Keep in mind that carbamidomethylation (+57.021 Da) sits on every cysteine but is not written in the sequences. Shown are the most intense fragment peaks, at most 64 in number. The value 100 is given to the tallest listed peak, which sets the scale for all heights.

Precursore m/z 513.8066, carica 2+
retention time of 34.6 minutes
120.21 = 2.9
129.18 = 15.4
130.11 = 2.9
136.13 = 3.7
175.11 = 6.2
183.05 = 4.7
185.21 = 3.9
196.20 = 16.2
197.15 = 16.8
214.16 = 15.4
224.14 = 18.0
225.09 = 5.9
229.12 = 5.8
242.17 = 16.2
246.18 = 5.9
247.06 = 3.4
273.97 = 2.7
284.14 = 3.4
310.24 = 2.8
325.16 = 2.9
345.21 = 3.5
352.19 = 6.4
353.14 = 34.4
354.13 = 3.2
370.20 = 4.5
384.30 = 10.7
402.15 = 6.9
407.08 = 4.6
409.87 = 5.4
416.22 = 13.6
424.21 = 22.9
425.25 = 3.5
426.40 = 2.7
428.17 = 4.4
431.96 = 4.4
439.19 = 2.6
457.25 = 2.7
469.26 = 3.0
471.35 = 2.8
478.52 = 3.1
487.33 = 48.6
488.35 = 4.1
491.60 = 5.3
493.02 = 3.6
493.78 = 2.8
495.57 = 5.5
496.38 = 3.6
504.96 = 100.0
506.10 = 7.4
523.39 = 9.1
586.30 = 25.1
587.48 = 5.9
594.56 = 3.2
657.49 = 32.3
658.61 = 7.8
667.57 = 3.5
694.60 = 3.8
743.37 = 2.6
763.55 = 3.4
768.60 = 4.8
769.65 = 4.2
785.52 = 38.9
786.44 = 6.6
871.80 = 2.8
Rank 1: QLQAVAAVAR
Certainty: 99%
Could also be: none
Mods: none; Chemical formula: C44H79N15O13; Share of listed intensity explained: 70%; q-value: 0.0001; Order not shown by the fragments: Q1-L2
What each peak is:
175.11: y1
214.16: a2
224.14: b2-H2O
229.12: y2-NH3
242.17: b2
246.18: y2
345.21: y3
352.19: b3-H2O
353.14: b3-NH3
354.13: b3-NH3+i
370.20: b3
416.22: y4
424.21: b4-NH3
425.25: b4-NH3+i
469.26: y5-H2O
487.33: y5
488.35: y5+i
504.96: p-H2O^2
523.39: b5-NH3
586.30: y6
587.48: y6+i
657.49: y7
658.61: y7+i
763.55: b8-H2O
785.52: y8
786.44: y8+i

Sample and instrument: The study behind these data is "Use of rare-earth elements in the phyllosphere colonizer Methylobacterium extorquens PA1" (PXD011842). The sample material stems from Methylorubrum extorquens PA1. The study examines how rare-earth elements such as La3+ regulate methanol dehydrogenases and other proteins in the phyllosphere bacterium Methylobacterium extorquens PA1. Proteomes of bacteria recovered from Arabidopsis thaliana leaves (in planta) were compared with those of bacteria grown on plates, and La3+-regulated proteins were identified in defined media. Digestion: trypsin. Recorded with HCD fragmentation (instrument: Orbitrap Fusion). Fragment masses are of low resolution, good to about 0.5 m/z.